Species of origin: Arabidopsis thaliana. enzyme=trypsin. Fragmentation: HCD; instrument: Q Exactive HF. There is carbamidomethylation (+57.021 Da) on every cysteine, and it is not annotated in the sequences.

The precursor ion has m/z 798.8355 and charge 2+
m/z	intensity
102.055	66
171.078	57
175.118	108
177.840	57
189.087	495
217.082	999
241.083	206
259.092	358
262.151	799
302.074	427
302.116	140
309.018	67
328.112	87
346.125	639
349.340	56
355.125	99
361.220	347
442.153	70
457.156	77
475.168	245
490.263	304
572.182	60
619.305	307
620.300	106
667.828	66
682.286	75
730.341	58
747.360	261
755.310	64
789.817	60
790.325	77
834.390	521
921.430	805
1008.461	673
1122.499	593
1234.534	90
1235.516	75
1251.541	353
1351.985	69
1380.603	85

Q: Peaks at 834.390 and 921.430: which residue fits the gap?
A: A residue mass of 87.032, that of serine (S), matches the observed gap of 87.040.

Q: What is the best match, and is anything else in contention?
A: SEEENSSSQEEVSR
Estimated confidence: 99%
Also possible: none close

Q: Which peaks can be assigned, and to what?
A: 175.118 y1, 262.151 y2, 361.220 y3, 490.263 y4, 619.305 y5, 747.360 y6, 834.390 y7, 921.430 y8, 1008.461 y9, 1122.499 y10, 1251.541 y11, 1380.603 y12, 755.310 y13 2+, 217.082 b2, 346.125 b3, 475.168 b4, 730.341 y6-NH3, 1234.534 y11-NH3, 682.286 y12-NH3 2+, 328.112 b3-H2O, 457.156 b4-H2O, 572.182 b5-NH3, 189.087 a2, 790.325 parent-NH3 2+, 241.083 internal-EE-H2O, 259.092 internal-EE, 102.055 immonium E

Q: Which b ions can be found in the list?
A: b2, b3 and b4.

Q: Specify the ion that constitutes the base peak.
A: m/z: 217.082 | Ion: b2 | Description: the first 2 residues (SE), charge 1+

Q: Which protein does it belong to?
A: Putative WEB family protein At1g65010, chloroplastic (At1g65010, F4I8B9), residues 551 to 564; number of other genes with the same peptide: 4.

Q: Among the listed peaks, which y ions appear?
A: y1, y2, y3, y4, y5, y6, y7, y8, y9, y10, y11, y12 and y13.